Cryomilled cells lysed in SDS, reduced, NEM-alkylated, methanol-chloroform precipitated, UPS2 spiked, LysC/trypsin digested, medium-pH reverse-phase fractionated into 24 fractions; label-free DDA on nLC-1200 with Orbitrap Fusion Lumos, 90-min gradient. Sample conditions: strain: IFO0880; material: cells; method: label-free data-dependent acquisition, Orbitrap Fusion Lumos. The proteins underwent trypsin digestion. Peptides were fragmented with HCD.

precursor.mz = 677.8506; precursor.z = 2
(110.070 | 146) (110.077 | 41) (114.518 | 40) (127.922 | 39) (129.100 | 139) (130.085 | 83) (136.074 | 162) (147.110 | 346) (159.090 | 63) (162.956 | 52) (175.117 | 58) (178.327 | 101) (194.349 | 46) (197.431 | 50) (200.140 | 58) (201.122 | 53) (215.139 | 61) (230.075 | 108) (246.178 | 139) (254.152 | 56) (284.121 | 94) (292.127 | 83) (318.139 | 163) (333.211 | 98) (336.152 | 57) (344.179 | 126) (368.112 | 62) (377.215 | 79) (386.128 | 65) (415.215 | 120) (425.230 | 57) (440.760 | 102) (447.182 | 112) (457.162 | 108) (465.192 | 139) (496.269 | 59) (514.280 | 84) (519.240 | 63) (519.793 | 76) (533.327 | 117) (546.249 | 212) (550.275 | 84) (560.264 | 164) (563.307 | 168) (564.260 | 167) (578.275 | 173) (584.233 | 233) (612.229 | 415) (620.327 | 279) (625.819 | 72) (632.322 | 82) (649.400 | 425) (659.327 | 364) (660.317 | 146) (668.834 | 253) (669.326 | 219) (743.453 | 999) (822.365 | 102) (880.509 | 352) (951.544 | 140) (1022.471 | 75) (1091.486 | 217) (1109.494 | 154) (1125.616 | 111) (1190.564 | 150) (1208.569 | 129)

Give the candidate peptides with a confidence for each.
DNSSAHPISLSVK
Confidence in the match: 99%

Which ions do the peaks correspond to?
147.11,y1
246.18,y2
333.21,y3
533.33,y5
743.45,y7
880.51,y8
440.76,y8^2
951.54,y9
519.79,y10^2
1125.62,y11
563.31,y11^2
620.33,y12^2
230.08,b2
612.23,b6
822.37,b8
1022.47,b10
1109.49,b11
1208.57,b12
129.10,y1-H2O
130.09,y1-NH3
386.13,b4-H2O
457.16,b5-H2O
1091.49,b11-H2O
546.25,b11-H2O^2
1190.56,b12-H2O
584.23,a6
668.83,precursor-H2O^2
669.33,precursor-NH3^2
201.12,IS internal
110.07,imm(H)

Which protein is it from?
Autophagy-related protein 14 (AAT19DRAFT_14813, A0A2T0A8W6, Rhodotorula toruloides), residues 984 to 996.

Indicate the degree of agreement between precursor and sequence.
Expected m/z 677.8517; deviation -1.6 ppm.

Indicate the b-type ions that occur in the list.
b2, b6, b8, b10, b11 and b12.